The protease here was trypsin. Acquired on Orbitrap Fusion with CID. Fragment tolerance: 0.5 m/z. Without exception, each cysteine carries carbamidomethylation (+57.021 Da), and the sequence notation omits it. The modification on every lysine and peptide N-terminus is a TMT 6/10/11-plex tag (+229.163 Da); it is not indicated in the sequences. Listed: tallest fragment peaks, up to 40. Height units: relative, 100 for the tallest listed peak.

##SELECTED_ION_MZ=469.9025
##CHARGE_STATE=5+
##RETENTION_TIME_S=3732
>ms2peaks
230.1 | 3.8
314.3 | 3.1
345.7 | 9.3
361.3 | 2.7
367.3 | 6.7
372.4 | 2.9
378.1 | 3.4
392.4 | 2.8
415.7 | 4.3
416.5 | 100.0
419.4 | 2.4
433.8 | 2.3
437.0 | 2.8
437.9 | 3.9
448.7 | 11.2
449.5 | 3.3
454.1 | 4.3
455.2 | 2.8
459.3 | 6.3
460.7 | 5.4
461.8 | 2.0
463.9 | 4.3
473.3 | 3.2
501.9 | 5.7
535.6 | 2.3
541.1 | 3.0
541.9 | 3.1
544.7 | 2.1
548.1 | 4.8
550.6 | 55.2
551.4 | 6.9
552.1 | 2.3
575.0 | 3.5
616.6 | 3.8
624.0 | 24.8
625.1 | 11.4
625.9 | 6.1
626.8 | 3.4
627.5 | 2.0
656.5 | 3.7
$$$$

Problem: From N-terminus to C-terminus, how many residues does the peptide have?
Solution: Its length is 13 residues.

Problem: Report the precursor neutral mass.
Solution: Multiplying (m/z − 1.00728) by 5 gives a neutral mass of 2344.476 Da.

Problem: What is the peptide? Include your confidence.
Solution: RKPPPPDPATKPK
Confidence: 95%

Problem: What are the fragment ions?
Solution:
| m/z | ion |
|---|---|
| 416.5 | b7+++ |
| 448.7 | b8+++ |
| 473.3 | y2 |
| 550.6 | y6++ |
| 624.0 | b7++ |